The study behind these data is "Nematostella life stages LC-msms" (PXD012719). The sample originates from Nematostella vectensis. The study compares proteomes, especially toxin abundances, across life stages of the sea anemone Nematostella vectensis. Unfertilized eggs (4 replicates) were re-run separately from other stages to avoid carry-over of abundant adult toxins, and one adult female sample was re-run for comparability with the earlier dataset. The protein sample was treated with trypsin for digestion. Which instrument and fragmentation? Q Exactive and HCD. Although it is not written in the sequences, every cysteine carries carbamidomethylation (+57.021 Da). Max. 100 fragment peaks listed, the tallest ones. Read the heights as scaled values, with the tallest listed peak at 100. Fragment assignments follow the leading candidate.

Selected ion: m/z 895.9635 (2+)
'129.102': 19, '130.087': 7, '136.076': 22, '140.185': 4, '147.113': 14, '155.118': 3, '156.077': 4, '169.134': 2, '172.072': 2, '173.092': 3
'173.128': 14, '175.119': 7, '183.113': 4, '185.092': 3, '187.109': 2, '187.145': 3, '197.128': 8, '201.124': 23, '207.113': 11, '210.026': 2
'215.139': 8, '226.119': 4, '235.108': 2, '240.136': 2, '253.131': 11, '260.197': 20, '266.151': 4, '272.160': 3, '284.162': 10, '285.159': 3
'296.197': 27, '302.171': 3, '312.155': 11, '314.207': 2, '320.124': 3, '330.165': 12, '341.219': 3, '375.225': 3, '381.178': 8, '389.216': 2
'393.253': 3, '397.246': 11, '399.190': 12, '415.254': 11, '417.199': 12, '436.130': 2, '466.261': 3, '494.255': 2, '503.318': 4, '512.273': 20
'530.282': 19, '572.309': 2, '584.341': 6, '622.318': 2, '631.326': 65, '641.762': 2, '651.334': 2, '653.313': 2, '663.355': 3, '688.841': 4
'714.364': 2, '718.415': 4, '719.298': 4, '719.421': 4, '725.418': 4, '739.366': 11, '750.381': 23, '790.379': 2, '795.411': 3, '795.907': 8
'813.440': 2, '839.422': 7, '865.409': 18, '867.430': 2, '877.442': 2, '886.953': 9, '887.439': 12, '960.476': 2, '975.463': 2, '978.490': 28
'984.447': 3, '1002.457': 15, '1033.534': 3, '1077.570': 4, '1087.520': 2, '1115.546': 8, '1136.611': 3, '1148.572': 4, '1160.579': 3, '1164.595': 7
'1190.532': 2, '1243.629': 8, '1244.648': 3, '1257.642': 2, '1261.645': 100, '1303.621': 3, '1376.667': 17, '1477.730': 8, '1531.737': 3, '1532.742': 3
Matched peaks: 129.102 (y1-H2O), 130.087 (y1-NH3), 147.113 (y1), 173.128 (a2), 183.113 (b2-H2O), 185.092 (PS internal), 187.109 (SV internal), 187.145 (LT-CO internal), 197.128 (LT-H2O internal), 201.124 (b2), 215.139 (LT internal), 260.197 (y2), 266.151 (PSV-H2O internal), 284.162 (PSV internal), 296.197 (b3-H2O), 302.171 (SLT internal), 312.155 (LTD-H2O internal), 314.207 (b3), 330.165 (LTD internal), 375.225 (y3), 397.246 (b4-H2O), 399.190 (DPSV internal), 415.254 (b4), 417.199 (SLTD internal), 503.318 (y4), 512.273 (b5-H2O), 530.282 (b5), 622.318 (y11-H2O 2+), 631.326 (y11 2+), 663.355 (y5), 688.841 (y12 2+), 714.364 (b7), 739.366 (y13 2+), 750.381 (y6), 795.907 (y14 2+), 813.440 (b8), 839.422 (y15 2+), 865.409 (y7), 886.953 (precursor-H2O 2+), 960.476 (y8-H2O), 978.490 (y8), 1077.570 (y9), 1164.595 (y10), 1243.629 (y11-H2O), 1261.645 (y11), 1376.667 (y12), 1477.730 (y13), 1531.737 (b14), 1532.742 (b14 isotope)
Sequence: LSLTDPSVLDSCKDLK (prob. 0.99)
Modifications: only the fixed ones | Elemental formula: C76H131N19O28S | Precursor mass error: -0.4 ppm | Bond coverage: 15 of 15 | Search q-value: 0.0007 | Observed mass: 1789.912 Da | Residues the ladder does not order: none